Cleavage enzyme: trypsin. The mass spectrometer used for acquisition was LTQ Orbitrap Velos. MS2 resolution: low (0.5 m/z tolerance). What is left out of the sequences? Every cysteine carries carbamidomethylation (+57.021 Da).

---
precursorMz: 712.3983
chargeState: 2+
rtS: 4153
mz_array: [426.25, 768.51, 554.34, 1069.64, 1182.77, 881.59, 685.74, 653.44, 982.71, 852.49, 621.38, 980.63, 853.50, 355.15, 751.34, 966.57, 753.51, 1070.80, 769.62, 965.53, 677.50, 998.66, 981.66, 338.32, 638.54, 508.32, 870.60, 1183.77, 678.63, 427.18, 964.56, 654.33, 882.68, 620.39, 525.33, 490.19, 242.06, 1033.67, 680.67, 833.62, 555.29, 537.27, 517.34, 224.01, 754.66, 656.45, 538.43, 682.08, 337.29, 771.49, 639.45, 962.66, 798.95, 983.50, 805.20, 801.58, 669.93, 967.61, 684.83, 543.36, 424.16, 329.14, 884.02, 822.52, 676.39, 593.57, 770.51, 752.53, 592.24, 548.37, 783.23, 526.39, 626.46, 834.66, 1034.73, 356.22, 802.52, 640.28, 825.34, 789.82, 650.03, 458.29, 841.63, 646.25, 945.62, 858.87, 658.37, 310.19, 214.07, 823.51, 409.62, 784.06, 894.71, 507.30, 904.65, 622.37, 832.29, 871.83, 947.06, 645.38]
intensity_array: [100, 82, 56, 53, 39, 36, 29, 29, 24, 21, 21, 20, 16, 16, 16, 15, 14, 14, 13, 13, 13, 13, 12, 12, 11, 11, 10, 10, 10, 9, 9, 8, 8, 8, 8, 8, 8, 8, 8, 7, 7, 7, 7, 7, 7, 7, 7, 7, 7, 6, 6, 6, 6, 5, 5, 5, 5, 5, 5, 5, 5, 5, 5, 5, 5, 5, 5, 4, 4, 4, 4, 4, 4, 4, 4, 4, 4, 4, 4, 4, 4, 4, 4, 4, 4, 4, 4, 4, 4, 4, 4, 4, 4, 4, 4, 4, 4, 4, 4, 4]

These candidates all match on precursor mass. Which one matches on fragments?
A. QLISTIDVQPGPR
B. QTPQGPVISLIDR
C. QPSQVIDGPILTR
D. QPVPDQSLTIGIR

Candidate A: QLISTIDVQPGPR. Matches (b and y ions) = 17 for A, 0 for B, 7 for C and 4 for D.

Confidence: firm, 99%
Matched peaks:
y4	426.25
y7	768.51
y5	554.34
y10	1069.64
y11	1182.77
y8	881.59
y6	653.44
y9	982.71
b8-H2O	852.49
b9-H2O	980.63
b7-H2O	753.51
y10 iso1	1070.80
y7 iso1	769.62
y9-NH3	965.53
b9	998.66
b9-H2O iso1	981.66
b3-NH3	338.32
b6-H2O	638.54
b8	870.60
y11 iso1	1183.77
y4 iso1	427.18
y9-H2O	964.56
y6 iso1	654.33
y8 iso1	882.68
b5-H2O	525.33
y5 iso1	555.29
b7-H2O iso1	754.66
b6	656.45
b3-H2O	337.29
b7	771.49
b5	543.36